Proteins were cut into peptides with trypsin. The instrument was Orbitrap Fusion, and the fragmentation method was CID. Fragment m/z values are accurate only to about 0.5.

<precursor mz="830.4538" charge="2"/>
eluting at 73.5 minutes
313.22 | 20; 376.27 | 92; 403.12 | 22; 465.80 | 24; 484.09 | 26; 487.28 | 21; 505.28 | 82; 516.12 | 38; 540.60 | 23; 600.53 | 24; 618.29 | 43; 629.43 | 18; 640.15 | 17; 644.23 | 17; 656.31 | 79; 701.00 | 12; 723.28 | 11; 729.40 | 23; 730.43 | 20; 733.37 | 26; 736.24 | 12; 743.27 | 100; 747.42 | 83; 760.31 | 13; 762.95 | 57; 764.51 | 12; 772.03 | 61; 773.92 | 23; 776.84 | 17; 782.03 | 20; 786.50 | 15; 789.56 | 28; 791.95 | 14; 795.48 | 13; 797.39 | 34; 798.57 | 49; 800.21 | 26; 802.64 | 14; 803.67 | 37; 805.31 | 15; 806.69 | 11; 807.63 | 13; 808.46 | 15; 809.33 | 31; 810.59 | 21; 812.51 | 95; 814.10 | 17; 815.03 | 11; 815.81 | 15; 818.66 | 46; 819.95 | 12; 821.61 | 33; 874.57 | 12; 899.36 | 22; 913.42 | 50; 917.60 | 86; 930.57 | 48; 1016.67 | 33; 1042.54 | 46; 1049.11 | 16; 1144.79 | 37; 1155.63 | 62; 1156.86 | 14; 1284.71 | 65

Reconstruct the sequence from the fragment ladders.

Precursor neutral mass is 1658.893 Da (m/z 830.4538, charge state 2+).

y-ion series, C-terminus onward, starting at 19.018 (water plus a proton):
y1 376.27: +357.25 = K(+229.16)
y2 505.28: +129.01 = E
y3 618.29: +113.01 = L/I
y4 747.42: +129.13 = E
y 917.60: +170.18 = a gap that may be A + V, or G + L/I (this step gives no order)
y 1016.67: +99.07 = V
y 1144.79: +128.12 = Q
Subtract the last y ion from the whole peptide (MH+): 515.11 = a gap, left open

b ladder from the N-terminus, baseline proton = 1.007:
b 403.12: +402.11 = a gap, left open
b 516.12: +113.00 = L/I
b 644.23: +128.11 = Q
b 743.27: +99.04 = V
b 913.42: +170.15 = a gap that may be A + V, or G + L/I (this step gives no order)
b 1042.54: +129.12 = E
b 1155.63: +113.09 = L/I
b 1284.71: +129.08 = E
Between the last b ion and the whole peptide (MH+ - H2O): 357.18 = K(+229.16)

Putting the steps together: <402.11>LQV<170.15>ELEK[TMT6plex]. This is not a full sequence. Leu and Ile weigh the same, so both are written L.

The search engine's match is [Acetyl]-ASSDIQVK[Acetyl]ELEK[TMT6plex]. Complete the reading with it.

The gap of 402.11 is [Acetyl]-ASSD, calculated 402.139.
The gap of 170.15 is K[Acetyl], calculated 170.106.
Calculated mass 1658.893 Da; observed 1658.893 Da.

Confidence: high, 99%
Ion assignments:
y1+: 376.27
b4+: 403.12
y2-H2O+: 487.28
y2+: 505.28
b5+: 516.12
y3+: 618.29
y8++: 629.43
b6+: 644.23
y4-H2O+: 729.40
b7+: 743.27
y4+: 747.42
y11++: 773.92
parent-H2O++: 821.61
b8+: 913.42
y5+: 917.60
y6+: 1016.67
b9+: 1042.54
y7+: 1144.79
b10+: 1155.63
b11+: 1284.71